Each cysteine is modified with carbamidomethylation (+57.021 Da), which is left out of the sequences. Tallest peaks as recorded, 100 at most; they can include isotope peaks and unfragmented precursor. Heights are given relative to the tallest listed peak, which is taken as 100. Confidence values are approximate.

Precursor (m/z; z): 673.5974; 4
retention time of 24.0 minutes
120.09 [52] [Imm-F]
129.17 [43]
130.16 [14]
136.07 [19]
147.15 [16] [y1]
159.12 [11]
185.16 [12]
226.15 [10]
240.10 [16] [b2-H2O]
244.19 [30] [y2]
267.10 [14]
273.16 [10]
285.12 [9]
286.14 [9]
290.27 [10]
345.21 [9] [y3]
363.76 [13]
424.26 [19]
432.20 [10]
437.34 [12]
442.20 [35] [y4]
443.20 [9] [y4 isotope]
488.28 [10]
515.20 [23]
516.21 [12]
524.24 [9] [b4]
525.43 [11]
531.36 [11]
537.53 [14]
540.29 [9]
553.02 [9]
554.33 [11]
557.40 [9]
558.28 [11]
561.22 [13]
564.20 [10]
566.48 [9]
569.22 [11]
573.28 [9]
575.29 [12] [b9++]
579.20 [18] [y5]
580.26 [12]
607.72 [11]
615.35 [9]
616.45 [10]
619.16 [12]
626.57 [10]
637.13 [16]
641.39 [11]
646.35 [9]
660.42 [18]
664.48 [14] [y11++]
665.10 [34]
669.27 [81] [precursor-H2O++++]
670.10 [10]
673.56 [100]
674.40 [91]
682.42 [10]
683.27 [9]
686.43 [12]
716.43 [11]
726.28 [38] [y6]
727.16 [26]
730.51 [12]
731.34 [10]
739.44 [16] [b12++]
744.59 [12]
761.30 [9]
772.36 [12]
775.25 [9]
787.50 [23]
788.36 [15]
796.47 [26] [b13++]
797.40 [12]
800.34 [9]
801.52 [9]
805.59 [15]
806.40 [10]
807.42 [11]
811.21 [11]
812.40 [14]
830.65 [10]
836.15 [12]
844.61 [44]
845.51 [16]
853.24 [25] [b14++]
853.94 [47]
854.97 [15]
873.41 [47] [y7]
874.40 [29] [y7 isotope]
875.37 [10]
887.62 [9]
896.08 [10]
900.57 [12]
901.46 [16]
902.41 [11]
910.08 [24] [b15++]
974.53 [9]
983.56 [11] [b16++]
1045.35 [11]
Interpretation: EKEHILFDHTNLNNLFFHPTPK
Confidence: firm
Formula: C125H183N33O34
Precursor mass error: -0.0 ppm
Explained intensity: 29%
Backbone bonds with an ion: 13 of 21
Taxon: Drosophila melanogaster
Measured neutral mass: 2690.360 Da
Residues the ladder does not order: E1-H4, I5-H9, T10-N11

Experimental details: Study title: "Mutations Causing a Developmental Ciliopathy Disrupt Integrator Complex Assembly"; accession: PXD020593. The study's record names Drosophila melanogaster and Homo sapiens. Digestion: trypsin. These spectra were measured on Orbitrap Fusion. Expect fragment mass errors of up to 0.5 m/z.